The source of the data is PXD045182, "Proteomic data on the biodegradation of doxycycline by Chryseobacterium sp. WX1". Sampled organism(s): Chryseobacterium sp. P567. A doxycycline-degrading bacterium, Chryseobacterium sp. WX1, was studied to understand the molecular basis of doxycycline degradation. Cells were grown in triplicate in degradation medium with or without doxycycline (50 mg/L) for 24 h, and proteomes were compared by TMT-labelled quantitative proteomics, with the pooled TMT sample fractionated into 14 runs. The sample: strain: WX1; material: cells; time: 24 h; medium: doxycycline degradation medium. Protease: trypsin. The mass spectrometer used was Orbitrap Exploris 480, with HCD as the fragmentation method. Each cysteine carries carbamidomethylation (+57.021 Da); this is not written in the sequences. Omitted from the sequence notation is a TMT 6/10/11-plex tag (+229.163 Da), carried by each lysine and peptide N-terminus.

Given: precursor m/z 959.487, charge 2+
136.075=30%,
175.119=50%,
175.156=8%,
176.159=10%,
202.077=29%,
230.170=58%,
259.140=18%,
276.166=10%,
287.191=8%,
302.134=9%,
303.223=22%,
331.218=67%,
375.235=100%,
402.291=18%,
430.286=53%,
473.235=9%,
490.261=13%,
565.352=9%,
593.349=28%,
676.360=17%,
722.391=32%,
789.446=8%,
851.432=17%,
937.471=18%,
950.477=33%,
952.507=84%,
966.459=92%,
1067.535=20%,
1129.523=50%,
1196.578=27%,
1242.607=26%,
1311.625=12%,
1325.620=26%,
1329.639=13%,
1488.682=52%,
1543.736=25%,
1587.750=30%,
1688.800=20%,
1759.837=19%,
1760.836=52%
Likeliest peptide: TVYEEDYISVDVTR (prob. 0.99)
Mods: only the fixed ones
Formula: C82[13C]4H133N18[15N]O30
Calculated monoisotopic mass: 1916.9570 Da
Explained intensity: 87%
Bond coverage: 13 of 13
Order not fixed by the main ion series: none
Ions assigned:
136.075=30% <imm(Y)>,
175.119=50% <y1>,
175.156=8% <?>,
176.159=10% <?>,
202.077=29% <?>,
230.170=58% <whole tag>,
259.140=18% <y2-NH3>,
276.166=10% <y2>,
287.191=8% <?>,
302.134=9% <internal SVD>,
303.223=22% <a1>,
331.218=67% <b1>,
375.235=100% <y3>,
402.291=18% <a2>,
430.286=53% <b2>,
473.235=9% <y4-NH3>,
490.261=13% <y4>,
565.352=9% <a3>,
593.349=28% <b3>,
676.360=17% <y6>,
722.391=32% <b4>,
789.446=8% <y7>,
851.432=17% <b5>,
937.471=18% <?>,
950.477=33% <precursor-H2O++>,
952.507=84% <y8>,
966.459=92% <b6>,
1067.535=20% <y9>,
1129.523=50% <b7>,
1196.578=27% <y10>,
1242.607=26% <b8>,
1311.625=12% <b9-H2O>,
1325.620=26% <y11>,
1329.639=13% <b9>,
1488.682=52% <y12>,
1543.736=25% <b11>,
1587.750=30% <y13>,
1688.800=20% <?>,
1759.837=19% <?>,
1760.836=52% <?>